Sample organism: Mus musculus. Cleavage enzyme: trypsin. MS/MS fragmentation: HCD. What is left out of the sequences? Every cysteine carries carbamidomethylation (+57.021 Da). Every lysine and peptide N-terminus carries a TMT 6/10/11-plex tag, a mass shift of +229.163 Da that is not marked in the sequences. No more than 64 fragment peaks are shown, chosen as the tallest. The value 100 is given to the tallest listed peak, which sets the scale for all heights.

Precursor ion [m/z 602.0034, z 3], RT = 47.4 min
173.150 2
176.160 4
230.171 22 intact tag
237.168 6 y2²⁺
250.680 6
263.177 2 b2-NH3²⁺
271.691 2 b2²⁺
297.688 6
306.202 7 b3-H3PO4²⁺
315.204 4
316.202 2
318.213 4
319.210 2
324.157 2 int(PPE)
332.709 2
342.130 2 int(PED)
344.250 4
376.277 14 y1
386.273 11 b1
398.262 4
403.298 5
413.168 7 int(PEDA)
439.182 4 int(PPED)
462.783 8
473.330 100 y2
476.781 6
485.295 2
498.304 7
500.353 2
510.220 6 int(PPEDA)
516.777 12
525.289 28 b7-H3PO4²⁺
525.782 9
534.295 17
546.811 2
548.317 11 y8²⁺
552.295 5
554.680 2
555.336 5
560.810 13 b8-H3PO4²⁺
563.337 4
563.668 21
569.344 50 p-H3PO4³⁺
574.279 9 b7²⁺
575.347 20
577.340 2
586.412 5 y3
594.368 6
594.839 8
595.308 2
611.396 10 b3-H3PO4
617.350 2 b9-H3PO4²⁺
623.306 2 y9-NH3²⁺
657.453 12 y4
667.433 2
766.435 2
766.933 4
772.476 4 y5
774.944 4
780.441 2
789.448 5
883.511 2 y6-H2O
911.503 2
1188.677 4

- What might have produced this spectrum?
  RRS(ph)PPEDAIPK
Confidence in the match: 0.99